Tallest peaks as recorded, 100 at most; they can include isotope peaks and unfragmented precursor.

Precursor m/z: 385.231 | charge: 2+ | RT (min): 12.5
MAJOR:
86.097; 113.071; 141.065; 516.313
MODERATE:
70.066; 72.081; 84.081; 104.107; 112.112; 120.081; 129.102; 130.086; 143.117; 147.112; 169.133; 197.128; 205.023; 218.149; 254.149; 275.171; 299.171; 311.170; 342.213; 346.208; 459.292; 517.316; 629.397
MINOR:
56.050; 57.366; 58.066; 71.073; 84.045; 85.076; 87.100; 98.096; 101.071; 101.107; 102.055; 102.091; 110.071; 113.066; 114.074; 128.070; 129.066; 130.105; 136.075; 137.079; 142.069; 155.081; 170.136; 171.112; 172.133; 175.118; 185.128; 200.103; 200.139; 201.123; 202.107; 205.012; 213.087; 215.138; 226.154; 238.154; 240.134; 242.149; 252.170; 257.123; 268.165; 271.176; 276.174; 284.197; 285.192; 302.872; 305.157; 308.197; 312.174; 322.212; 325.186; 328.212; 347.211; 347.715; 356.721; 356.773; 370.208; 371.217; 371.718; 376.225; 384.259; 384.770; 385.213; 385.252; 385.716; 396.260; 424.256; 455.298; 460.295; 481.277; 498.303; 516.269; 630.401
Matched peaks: [(147.11, "y1+"), (218.15, "y2+"), (275.17, "y3+"), (346.21, "y4+"), (459.29, "y5+"), (516.31, "y6+"), (629.40, "y7+"), (84.05, "b1+"), (141.07, "b2+"), (254.15, "b3+"), (311.17, "b4+"), (424.26, "b5+"), (129.10, "y1-H2O+"), (130.09, "y1-NH3+"), (200.14, "y2-H2O+"), (201.12, "y2-NH3+"), (56.05, "a1+"), (113.07, "a2+"), (226.15, "a3+"), (396.26, "a5+"), (376.23, "parent-H2O++"), (101.07, "int. AG-CO"), (129.07, "int. AG"), (143.12, "int. GL-CO"), (171.11, "int. GL"), (185.13, "int. LA"), (200.10, "int. AGA"), (242.15, "int. GLA"), (284.20, "int. LGL"), (299.17, "int. GLAG"), (84.08, "imm. K-NH3"), (86.10, "imm. L/I"), (101.11, "imm. K"), (87.10, "imm. L/I M+1"), (114.07, "a2+ M+1"), (130.11, "y1-H2O+ M+1"), (142.07, "b2+ M+1"), (276.17, "y3+ M+1"), (312.17, "b4+ M+1"), (347.21, "y4+ M+1"), (460.30, "y5+ M+1"), (517.32, "y6+ M+1"), (630.40, "y7+ M+1")]
Top hit: (+26.02)-GGLGLAGAK, 0.90
PTMs: an acetaldehyde adduct on the N-terminus
Monoisotopic mass: 768.4494 Da
Bond coverage: 8 of 8
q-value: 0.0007
Protein's organism: Mus musculus
Measured neutral mass: 768.447 Da
Order not shown by the fragments: none

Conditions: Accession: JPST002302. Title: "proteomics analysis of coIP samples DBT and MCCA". Sample source (organism): Mus musculus. Sample conditions: treatment: anti-MCCA antibody pull-down. The peptides come from proteins digested with trypsin. The instrument in this experiment was Q Exactive; ions were fragmented by HCD.